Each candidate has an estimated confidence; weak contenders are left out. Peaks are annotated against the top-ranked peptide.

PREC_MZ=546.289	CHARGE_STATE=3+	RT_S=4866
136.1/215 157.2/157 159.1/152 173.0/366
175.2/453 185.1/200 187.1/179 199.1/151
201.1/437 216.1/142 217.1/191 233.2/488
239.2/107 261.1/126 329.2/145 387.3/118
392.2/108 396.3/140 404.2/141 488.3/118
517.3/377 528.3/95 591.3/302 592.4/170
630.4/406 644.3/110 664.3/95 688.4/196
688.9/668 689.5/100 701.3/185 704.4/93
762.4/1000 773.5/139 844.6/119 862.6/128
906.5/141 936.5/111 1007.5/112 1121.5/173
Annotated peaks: {"136.1": "Imm-Y", "157.2": "y1-18", "175.2": "y1", "233.2": "a2", "261.1": "b2", "387.3": "b6^2+", "404.2": "y3", "517.3": "y4", "630.4": "y5", "688.9": "y11^2+", "701.3": "y6", "762.4": "y12^2+", "773.5": "b6", "936.5": "b7", "1007.5": "b8", "1121.5": "y9"}
Likeliest peptide: IFVRPC[Carbamidomethyl]YALLNDR
Posterior probability: 99%
Modified residues: carbamidomethylation on C6
Formula: C74H117N21O19S
Calculated monoisotopic mass: 1635.8555 Da
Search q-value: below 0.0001
Residues the ladder does not order: V3-R4, P5-C6, N11-D12

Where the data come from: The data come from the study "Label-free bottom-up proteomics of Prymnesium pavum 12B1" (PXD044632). Sampled organism(s): Prymnesium parvum. Bottom-up label-free proteomics of the haptophyte alga Prymnesium parvum strain 12B1, aimed at finding tryptic peptides that confirm expression of the putative giant PKZILLA polyketide synthase proteins. One cell pellet was digested and injected three times as technical replicates. Conditions of this sample: strain: 12B1; material: lyophilized cell pellet; extract: tryptic peptides (urea/SDS lysate). The digest was prepared with trypsin. Which instrument and fragmentation? Orbitrap Fusion and HCD. Fragment m/z values are accurate only to about 0.5.